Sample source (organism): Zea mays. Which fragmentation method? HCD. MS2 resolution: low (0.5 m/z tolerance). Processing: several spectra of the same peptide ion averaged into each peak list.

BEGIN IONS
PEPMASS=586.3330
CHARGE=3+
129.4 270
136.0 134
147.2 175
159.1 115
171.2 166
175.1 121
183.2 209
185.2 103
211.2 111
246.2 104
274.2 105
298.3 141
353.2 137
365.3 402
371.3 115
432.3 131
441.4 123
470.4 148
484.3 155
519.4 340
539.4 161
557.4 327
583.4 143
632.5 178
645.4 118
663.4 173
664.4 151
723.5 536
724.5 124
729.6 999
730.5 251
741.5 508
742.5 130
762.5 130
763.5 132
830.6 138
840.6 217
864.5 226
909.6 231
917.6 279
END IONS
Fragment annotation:
| m/z | ion |
|---|---|
| 147.2 | y1 |
| 246.2 | y2 |
| 432.3 | y3 |
| 519.4 | y4 |
| 632.5 | y5 |
| 729.6 | y6 |
| 365.3 | y6++ |
| 830.6 | y7 |
| 917.6 | y8 |
| 371.3 | b3 |
| 470.4 | b4 |
| 557.4 | b5 |
| 741.5 | b7 |
| 840.6 | b8 |
| 663.4 | b13++ |
| 539.4 | b5-H2O |
| 723.5 | b7-H2O |
| 909.6 | b9-H2O |
| 159.1 | immonium W |
| 730.5 | y6 isotope |
| 742.5 | b7 isotope |
Possible sequences:
1) KLEVSPSVSTPISWVK (99%)
Theoretical neutral mass: 1755.9771 Da
Explained intensity: 67%
Cleavages seen: 12 of 15
Order taken from the database: K1-E3, P6-S7